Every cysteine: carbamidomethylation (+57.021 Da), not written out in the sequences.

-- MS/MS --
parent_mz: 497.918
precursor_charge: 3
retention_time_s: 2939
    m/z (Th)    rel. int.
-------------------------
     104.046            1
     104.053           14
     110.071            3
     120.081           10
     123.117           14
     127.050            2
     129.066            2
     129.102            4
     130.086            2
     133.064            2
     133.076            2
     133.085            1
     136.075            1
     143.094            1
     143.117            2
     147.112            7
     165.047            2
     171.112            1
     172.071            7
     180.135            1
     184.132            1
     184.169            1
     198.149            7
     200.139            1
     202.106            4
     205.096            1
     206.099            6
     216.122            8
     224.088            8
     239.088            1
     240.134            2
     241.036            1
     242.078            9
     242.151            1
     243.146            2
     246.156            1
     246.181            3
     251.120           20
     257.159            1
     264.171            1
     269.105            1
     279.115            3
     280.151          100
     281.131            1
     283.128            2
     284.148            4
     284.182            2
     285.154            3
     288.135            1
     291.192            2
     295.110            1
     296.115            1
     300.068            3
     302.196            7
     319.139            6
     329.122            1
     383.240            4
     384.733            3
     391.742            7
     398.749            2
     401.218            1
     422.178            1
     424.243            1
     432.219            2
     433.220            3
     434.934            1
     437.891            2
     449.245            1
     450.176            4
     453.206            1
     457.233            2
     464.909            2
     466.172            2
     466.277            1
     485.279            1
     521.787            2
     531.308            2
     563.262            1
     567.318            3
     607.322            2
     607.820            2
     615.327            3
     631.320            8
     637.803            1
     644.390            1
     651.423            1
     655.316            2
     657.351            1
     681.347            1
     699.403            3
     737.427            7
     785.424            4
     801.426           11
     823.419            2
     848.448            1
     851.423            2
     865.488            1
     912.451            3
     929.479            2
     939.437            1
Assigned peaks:
  104.05 M immonium
  110.07 H immonium
  120.08 F immonium
  129.10 y1-H2O
  130.09 y1-NH3
  147.11 y1
  246.18 y2
  251.12 a2
  279.12 b2
  285.15 internal GNL
  319.14 internal FGN
  383.24 y3
  401.22 y7 2+
  450.18 b4
  466.28 y4-CH4SO
  521.79 y9 2+
  563.26 b5
  607.32 y11 2+
  607.82 y11 2+ M+1
  631.32 y5
  737.43 y7-CH4SO
  801.43 y7
  865.49 y8-CH4SO
  912.45 y8-NH3
  929.48 y8
Possible peptides:
* MFGNLQGLTM[Oxidation]HVK - 0.99
Modifications: oxidation on M10
Share of listed intensity explained: 30%
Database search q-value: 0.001
Protein's organism: Mus musculus
Neutral mass: 1490.732 Da
Order taken from the database: M1-F2, G3-N4, G7-L8, T9-M10

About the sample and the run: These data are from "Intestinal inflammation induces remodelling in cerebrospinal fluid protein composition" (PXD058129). organism=Mus musculus. Sample conditions: material: cerebrospinal fluid; extract: ENRICH-iST bead enrichment. Protease for the digest: trypsin. Spectra from Q Exactive.